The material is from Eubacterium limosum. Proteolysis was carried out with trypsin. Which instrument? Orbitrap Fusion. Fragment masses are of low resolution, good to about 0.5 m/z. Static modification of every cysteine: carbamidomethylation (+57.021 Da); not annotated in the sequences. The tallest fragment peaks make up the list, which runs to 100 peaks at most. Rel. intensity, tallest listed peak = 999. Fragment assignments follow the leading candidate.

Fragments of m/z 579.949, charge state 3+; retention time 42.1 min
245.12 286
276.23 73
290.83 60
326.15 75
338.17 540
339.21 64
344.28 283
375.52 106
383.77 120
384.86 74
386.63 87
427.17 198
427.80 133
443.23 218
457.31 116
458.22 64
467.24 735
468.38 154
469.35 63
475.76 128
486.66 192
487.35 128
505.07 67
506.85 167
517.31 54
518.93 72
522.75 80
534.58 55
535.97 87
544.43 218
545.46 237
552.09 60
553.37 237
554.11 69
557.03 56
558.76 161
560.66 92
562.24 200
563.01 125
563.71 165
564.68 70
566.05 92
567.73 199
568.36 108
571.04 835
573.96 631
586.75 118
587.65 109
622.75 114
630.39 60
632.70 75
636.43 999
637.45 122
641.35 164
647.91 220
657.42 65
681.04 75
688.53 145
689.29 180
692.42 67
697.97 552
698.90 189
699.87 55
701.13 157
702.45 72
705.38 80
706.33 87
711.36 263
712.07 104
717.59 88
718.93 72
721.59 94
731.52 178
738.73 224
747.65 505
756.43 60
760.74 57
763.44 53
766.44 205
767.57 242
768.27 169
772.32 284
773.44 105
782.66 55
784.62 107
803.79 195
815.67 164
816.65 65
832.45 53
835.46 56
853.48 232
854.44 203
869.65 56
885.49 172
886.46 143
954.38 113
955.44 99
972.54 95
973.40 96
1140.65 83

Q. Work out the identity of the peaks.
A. 245.12: b2, 290.83: y4++, 326.15: b3-H2O, 338.17: y2, 344.28: b3, 383.77: y5++, 386.63: b7++, 443.23: b8++, 457.31: b4, 467.24: y3, 468.38: y3 M+1, 571.04: b10-H2O++, 573.96: p-H2O+++, 636.43: b11++, 641.35: y10++, 697.97: y11++, 701.13: b12++, 747.65: y12++, 766.44: y5, 772.32: b7, 773.44: b7 M+1, 835.46: y6-H2O, 853.48: y6, 885.49: b8, 972.54: b9

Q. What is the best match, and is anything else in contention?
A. DEVIEDALSWIEYR (prob. 99%)

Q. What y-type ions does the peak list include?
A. y2, y3, y4, y5, y6, y10, y11 and y12.

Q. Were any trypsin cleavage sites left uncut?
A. No missed cleavages.